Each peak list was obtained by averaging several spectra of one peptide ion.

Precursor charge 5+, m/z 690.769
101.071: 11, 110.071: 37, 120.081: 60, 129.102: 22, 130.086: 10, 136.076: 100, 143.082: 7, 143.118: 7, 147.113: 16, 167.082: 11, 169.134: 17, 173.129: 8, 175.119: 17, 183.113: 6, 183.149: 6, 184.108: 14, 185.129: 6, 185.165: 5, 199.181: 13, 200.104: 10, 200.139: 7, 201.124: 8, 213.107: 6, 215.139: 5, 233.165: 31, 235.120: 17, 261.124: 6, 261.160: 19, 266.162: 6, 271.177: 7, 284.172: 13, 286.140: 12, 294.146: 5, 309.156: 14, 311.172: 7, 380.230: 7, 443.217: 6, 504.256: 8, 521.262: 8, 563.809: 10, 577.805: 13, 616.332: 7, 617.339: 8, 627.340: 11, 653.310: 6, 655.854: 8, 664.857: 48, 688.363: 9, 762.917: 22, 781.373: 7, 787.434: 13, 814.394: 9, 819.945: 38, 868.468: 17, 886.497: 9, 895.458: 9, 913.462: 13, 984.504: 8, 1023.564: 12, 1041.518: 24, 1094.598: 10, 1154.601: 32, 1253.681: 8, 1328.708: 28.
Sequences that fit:
- LFVDMAHVAGLVAAGVYPNPVPHAHVVTTTTHK - 99%
Modifications: none | Chemical formula: C158H245N43O42S | Theoretical neutral mass: 3448.8078 Da | Bond coverage: 19 of 32 | Species: Escherichia coli
Fragment annotation:
immonium H: 110.071
immonium F: 120.081
y1-H2O: 129.102
y1-NH3: 130.086
immonium Y: 136.076
internal AA: 143.082
y1: 147.113
internal VT-CO: 173.129
internal VT-H2O: 183.113
y3-H2O 2+: 184.108
internal AAG: 200.104
internal VT: 201.124
a2: 233.165
internal PH: 235.120
internal YP: 261.124
b2: 261.160
y2-H2O: 266.162
y2: 284.172
internal PNP: 309.156
internal NPV: 311.172
internal PHAH: 443.217
b10 2+: 521.262
b11 2+: 577.805
y11 2+: 616.332
b12 2+: 627.340
y12-H2O 2+: 655.854
y12 2+: 664.857
y6: 688.363
y14 2+: 762.917
y7: 787.434
b7: 814.394
y15 2+: 819.945
y16 2+: 868.468
y8: 886.497
b8-H2O: 895.458
b8: 913.462
b9: 984.504
y9: 1023.564
b10: 1041.518
y10: 1094.598
b11: 1154.601
b12: 1253.681
y12: 1328.708

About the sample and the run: Sample organism: Escherichia coli. Ion dissociation was performed by HCD.